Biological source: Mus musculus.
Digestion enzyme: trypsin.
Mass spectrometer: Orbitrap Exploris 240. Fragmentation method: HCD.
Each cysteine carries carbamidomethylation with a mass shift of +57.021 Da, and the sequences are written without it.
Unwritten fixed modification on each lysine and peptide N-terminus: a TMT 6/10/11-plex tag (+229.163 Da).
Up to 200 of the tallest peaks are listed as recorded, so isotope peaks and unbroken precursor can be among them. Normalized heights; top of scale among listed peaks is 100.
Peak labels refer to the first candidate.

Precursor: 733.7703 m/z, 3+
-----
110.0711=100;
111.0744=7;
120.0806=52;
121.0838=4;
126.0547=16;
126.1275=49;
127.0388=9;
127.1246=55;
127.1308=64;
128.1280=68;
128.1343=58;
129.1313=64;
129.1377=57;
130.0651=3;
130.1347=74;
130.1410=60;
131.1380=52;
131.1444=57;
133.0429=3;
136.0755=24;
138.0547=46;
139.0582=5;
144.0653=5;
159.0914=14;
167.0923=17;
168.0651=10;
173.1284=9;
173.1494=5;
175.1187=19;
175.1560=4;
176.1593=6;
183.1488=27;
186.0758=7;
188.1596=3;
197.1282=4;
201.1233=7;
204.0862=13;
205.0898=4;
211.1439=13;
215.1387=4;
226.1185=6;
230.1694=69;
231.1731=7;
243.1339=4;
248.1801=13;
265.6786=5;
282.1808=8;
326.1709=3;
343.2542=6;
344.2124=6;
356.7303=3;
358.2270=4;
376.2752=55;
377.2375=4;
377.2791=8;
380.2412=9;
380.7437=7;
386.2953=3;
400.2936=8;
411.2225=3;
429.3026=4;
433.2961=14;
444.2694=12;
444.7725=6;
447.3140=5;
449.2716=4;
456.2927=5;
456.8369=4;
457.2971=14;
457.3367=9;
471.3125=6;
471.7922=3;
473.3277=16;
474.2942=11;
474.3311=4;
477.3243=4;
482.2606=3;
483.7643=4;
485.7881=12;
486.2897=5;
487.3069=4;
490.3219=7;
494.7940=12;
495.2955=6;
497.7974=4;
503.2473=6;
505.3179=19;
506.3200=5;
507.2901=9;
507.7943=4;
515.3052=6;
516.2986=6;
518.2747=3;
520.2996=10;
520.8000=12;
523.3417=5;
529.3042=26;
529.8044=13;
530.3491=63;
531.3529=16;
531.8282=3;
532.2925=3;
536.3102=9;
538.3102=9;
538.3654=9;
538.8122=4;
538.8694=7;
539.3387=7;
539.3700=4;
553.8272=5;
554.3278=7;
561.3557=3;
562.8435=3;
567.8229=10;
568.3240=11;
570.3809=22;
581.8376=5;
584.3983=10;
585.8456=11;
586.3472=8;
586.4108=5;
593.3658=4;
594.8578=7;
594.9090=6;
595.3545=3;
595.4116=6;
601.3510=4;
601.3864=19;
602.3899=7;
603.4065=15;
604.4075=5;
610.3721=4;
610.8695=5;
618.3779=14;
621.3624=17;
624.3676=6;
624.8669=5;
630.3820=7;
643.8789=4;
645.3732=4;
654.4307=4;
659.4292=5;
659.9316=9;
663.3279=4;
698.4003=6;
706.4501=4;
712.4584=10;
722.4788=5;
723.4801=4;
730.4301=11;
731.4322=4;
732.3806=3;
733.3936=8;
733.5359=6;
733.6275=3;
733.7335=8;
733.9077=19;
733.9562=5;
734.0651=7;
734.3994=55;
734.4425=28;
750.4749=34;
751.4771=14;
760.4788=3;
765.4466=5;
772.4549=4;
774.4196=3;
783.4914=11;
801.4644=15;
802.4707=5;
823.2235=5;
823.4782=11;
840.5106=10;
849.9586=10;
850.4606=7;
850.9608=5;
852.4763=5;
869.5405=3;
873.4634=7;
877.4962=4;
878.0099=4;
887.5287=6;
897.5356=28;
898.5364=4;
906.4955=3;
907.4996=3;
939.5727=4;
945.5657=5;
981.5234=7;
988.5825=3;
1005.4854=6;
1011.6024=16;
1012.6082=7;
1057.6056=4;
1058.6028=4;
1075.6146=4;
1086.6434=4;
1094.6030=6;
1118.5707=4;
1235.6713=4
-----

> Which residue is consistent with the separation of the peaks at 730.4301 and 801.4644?
Spacing 71.0343 -> alanine (A), residue mass 71.0371.

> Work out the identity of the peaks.
376.2752 y1 | 433.2961 y2 | 530.3491 y3 | 265.6786 y3^2+ | 601.3864 y4 | 730.4301 y5 | 801.4644 y6 | 1011.6024 y8 | 562.8435 y9^2+ | 343.2542 b1 | 490.3219 b2 | 603.4065 b3 | 750.4749 b4 | 887.5287 b5 | 444.2694 b5^2+ | 988.5825 b6 | 494.7940 b6^2+ | 1075.6146 b7 | 538.3102 b7^2+ | 594.8578 b8^2+ | 554.3278 y9-NH3^2+ | 485.7881 b6-H2O^2+ | 1057.6056 b7-H2O | 529.3042 b7-H2O^2+ | 585.8456 b8-H2O^2+ | 722.4788 a4 | 173.1284 int SL-CO | 183.1488 int LP-CO | 201.1233 int SL | 211.1439 int LP | 226.1185 int APG | 282.1808 int PIA | 411.2225 int PIAE | 482.2606 int PIAEA | 110.0711 imm H | 120.0806 imm F | 230.1694 intact tag | 126.1275 reporter | 127.1246 reporter | 127.1308 reporter | 128.1280 reporter | 128.1343 reporter | 129.1313 reporter | 129.1377 reporter | 130.1347 reporter | 130.1410 reporter | 131.1380 reporter | 131.1444 reporter | 111.0744 imm H M+1 | 121.0838 imm F M+1 | 231.1731 intact tag M+1 | 377.2791 y1 M+1 | 444.7725 b5^2+ M+1 | 486.2897 b6-H2O^2+ M+1 | 495.2955 b6^2+ M+1 | 529.8044 b7-H2O^2+ M+1 | 531.3529 y3 M+1 | 538.8122 b7^2+ M+1 | 586.3472 b8-H2O^2+ M+1 | 595.3545 b8^2+ M+1 | 602.3899 y4 M+1 | 604.4075 b3 M+1 | 723.4801 a4 M+1 | 731.4322 y5 M+1 | 751.4771 b4 M+1 | 802.4707 y6 M+1 | 1012.6082 y8 M+1 | 1058.6028 b7-H2O M+1

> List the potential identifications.
LFLFHTSLPIAEAPGK
Confidence in the match: 0.99

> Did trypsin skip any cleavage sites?
Zero missed sites.